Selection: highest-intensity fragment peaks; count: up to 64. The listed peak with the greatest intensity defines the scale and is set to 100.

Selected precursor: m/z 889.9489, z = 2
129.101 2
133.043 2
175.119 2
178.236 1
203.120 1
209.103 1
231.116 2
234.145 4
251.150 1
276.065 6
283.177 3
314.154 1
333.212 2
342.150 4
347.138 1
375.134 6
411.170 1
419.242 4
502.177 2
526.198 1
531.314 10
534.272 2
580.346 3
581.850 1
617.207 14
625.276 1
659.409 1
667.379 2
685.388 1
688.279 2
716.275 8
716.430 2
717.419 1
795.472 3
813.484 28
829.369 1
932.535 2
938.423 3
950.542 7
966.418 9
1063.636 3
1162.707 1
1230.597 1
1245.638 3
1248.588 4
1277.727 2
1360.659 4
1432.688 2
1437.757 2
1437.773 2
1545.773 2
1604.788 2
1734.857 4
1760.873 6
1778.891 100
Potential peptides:
* (pyro)-QMVC(cam)DVLHPGKPTVSK 99%
PTMs: cyclisation to pyroglutamate on the N-terminus and carbamidomethylation on C4; Elemental formula: C77H127N21O23S2; Mass error: -1.3 ppm; Share of listed intensity explained: 85%; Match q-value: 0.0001; Protein match: Small ribosomal subunit protein eS24 (RpS24, Q962Q6); Position in protein: 23-38
Marked peaks:
ion	m/z
y2	234.145
y3	333.212
y5	531.314
y6	659.409
y7	716.430
y8	813.484
y9	950.542
y10	1063.636
y11	1162.707
y11++	581.850
y12	1277.727
y13	1437.757
b3	342.150
b4	502.177
b5	617.207
b6	716.275
b7	829.369
b8	966.418
b11	1248.588
b14	1545.773
y1-H2O	129.101
y8-H2O	795.472
y9-H2O	932.535
a3	314.154
a6	688.279
a8	938.423
parent	1778.891
internal MV-CO	203.120
internal MV	231.116
internal LH	251.150
internal C(cam)D	276.065
internal PGK	283.177
internal VC(cam)D	375.134
internal PGKPTV	580.346
imm(C(cam))	133.043

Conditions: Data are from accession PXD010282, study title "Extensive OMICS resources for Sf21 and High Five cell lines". The study's record names Spodoptera frugiperda and Trichoplusia ni. Recorded for this sample: strain: High Five; material: cells; extract: tryptic peptides, high pH reversed-phase prefractionated; method: MaxQuant Andromeda peak list, HCD FTMS. The proteins had been digested by trypsin. Fragment peaks have been charge-reduced to 1+ wherever their charge could be determined.